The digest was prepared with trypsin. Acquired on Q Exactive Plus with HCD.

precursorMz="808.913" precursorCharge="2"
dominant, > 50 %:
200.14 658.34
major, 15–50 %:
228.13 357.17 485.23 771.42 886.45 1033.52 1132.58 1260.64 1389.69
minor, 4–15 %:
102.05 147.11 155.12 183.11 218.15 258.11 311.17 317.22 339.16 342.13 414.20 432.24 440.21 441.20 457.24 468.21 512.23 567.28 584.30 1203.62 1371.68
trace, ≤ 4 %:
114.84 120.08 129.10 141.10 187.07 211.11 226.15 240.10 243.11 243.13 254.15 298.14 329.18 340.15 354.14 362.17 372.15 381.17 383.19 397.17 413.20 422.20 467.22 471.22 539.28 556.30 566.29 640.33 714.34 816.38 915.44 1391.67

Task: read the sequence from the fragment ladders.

From precursor m/z 808.913 and charge 2+, the neutral mass comes to 1615.811 Da.

Reading the y ions from the C-terminus, with water plus a proton (19.018) as the start:
y1 147.11: +128.09 = K
y2 218.15: +71.04 = A
y3 317.22: +99.07 = V
y4 432.24: +115.02 = D
y6 658.34: +226.10 = a gap that may be E + P (this step gives no order)
y7 771.42: +113.08 = L/I
y8 886.45: +115.03 = D
y9 1033.52: +147.07 = F
y10 1132.58: +99.06 = V
y11 1203.62: +71.04 = A
y12 1260.64: +57.02 = G
y13 1389.69: +129.05 = E
Remaining mass between the last y ion and MH+: 227.13 = a gap that may be A + R, or L/I + N, or Q + V (this step gives no order)

b fragments, read from the N-terminus, starting with one proton (1.007):
b2 228.13: +227.12 = a gap that may be A + R, or L/I + N, or Q + V (this step gives no order)
b3 357.17: +129.04 = E
b4 414.20: +57.03 = G
b5 485.23: +71.03 = A
b6 584.30: +99.07 = V

Result: [gap 227.12]EGAVFDL[gap 226.10]DVAK, incomplete where a mass is shown. Any L could be I.

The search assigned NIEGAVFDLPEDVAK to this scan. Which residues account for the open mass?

227.12 = NI (calculated 227.127)
226.10 = PE (calculated 226.095)
Whole peptide: calculated 1615.809 Da, measured 1615.811.

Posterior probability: 0.99
Assignments:
147.11  y(1)
218.15  y(2)
317.22  y(3)
432.24  y(4)
658.34  y(6)
771.42  y(7)
886.45  y(8)
1033.52  y(9)
1132.58  y(10)
1203.62  y(11)
1260.64  y(12)
1389.69  y(13)
228.13  b(2)
357.17  b(3)
414.20  b(4)
485.23  b(5)
584.30  b(6)
129.10  y(1)-H2O
640.33  y(6)-H2O
1371.68  y(13)-H2O
211.11  b(2)-NH3
339.16  b(3)-H2O
340.15  b(3)-NH3
397.17  b(4)-NH3
467.22  b(5)-H2O
468.21  b(5)-NH3
566.29  b(6)-H2O
567.28  b(6)-NH3
714.34  b(7)-NH3
200.14  a(2)
329.18  a(3)
457.24  a(5)
556.30  a(6)
187.07  internal-EG
240.10  internal-EGA-H2O
243.13  internal-IE
258.11  internal-EGA
342.13  internal-PED
362.17  internal-VFD
441.20  internal-PEDV
512.23  internal-PEDVA
102.05  Imm-E
120.08  Imm-F